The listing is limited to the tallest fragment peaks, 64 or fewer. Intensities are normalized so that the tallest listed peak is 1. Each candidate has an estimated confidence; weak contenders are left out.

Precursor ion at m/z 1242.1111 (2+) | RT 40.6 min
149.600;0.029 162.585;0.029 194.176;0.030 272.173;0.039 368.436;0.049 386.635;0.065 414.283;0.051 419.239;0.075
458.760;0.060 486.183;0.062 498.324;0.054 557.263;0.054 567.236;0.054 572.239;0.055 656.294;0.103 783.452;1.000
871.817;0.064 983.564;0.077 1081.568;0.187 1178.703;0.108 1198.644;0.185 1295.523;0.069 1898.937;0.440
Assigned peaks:
  272.173 y2
  419.239 y3
  783.452 y7
  983.564 y9
  1198.644 y11
  1898.937 y18
  486.183 b5
  656.294 b7
  567.236 b6-H2O
Peptide candidates:
#1 DSGPEVAEQSGDISQTVPGPLFPR - high, 90%
Modifications: none
Calculated monoisotopic mass: 2482.1976 Da
Explained intensity: 69%
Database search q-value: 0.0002

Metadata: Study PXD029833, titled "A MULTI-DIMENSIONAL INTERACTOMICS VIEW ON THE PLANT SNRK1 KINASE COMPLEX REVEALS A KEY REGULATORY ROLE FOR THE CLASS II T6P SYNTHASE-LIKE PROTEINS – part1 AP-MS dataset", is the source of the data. Sample origin: Arabidopsis thaliana. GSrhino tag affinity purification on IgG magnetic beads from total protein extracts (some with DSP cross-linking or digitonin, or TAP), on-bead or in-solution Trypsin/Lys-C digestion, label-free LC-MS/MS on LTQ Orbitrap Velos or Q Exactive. Protease: trypsin.